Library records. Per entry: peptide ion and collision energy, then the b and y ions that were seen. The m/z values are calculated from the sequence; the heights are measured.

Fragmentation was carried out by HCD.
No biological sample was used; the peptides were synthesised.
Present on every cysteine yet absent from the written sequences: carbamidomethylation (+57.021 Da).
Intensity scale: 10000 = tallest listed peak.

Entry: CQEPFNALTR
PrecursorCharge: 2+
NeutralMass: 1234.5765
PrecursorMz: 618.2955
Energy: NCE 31
masses: [175.12,276.17,289.10,389.25,409.73,418.14,460.29,574.33,721.40,818.45,947.49,1075.55]
heights: [400,400,3401,400,700,2100,500,700,600,10000,3701,200]
label: ["y1","y2","b2","y3","y7^2","b3","y4","y5","y6","y7","y8","y9"]

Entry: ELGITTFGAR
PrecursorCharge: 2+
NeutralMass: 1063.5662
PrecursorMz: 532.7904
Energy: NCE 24
masses: [175.12,243.13,246.16,300.16,303.18,326.67,383.22,413.24,450.25,468.27,514.29,551.29,652.34,765.43,822.45]
heights: [200,1300,100,1000,800,200,200,400,1400,200,200,2500,10000,600,4600]
label: ["y1","b2","y2","b3","y3","y6^2","y7^2","b4","y4","y9^2","b5","y5","y6","y7","y8"]

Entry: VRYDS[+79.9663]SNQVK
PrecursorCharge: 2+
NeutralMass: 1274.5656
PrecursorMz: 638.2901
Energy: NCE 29
masses: [147.11,246.18,256.18,374.24,488.28,534.27,588.76,1020.40,1030.40,1129.47]
heights: [10000,4600,1899,1000,1500,6899,3000,1000,4600,3899]
label: ["y1","y2","b2","y3","y4","b4","y9^2","y8","b8","b9"]

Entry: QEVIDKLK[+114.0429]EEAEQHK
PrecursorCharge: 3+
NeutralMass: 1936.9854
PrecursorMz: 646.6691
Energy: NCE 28
masses: [147.11,258.11,271.14,284.17,357.18,412.23,541.27,556.77,612.31,613.31,677.36,734.87,741.35,791.42,840.95,870.40,896.45,905.47,1112.53]
heights: [1899,3101,600,1300,1200,900,1100,1400,2200,1500,2900,10000,1600,9800,8799,2200,1100,2200,1200]
label: ["y1","b2","y4^2","y2","b3","y3","y4","y8^2","y5","y9^2","y10^2","y11^2","y6","y12^2","y13^2","y7","b14^2","y14^2","y8"]

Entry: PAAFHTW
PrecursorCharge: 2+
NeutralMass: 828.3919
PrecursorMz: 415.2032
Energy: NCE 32
masses: [169.10,205.10,240.13,262.63,306.14,313.16,387.20,443.20,524.26,661.31,732.35]
heights: [3899,10000,3501,3501,3301,2100,1100,2900,2000,1400,4900]
label: ["b2","y1","b3","b5^2","y2","b6^2","b4","y3","b5","y5","y6"]